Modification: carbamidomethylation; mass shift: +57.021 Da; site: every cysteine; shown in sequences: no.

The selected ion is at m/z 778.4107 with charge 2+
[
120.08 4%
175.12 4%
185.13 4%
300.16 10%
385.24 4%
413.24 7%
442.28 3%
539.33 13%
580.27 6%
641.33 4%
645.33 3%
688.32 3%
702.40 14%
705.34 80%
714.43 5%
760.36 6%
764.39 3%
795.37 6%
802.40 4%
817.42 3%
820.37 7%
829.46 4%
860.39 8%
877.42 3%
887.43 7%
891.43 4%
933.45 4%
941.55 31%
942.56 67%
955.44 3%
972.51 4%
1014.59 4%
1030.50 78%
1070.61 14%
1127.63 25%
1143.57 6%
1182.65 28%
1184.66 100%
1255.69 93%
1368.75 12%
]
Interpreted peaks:
m/z 175.12: y1
m/z 705.34: y7
m/z 933.45: y9
m/z 1030.50: y10
m/z 185.13: b2
m/z 300.16: b3
m/z 413.24: b4
m/z 688.32: y7-NH3
m/z 385.24: a4
First choice: ALDILPLDPGMSASR (0.99)
Modifications: none | Molecular formula: C67H114N18O22S | Calculated mass: 1554.8076 Da | Share of listed intensity explained: 28% | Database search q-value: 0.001 | Neutral mass: 1554.807 Da

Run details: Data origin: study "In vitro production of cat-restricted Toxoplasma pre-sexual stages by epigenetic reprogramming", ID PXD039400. Species listed for the study: Homo sapiens and Toxoplasma gondii RH. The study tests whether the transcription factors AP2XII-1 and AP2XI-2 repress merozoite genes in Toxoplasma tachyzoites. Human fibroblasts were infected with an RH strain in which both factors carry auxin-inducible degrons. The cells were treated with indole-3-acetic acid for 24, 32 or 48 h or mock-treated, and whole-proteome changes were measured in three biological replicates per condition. Sample details: strain: RH AP2XII-1 mAID / AP2XI-2 mAID; material: infected human foreskin fibroblast cells; genotype: AP2XII-1 and AP2XI-2 conditional double knockdown (auxin-inducible degron); treatment: indole-3-acetic acid (AP2 depletion); time: 48 h; medium: DMEM with 10% fetal bovine serum. The peptides come from proteins digested with trypsin. The instrument was Q Exactive HF.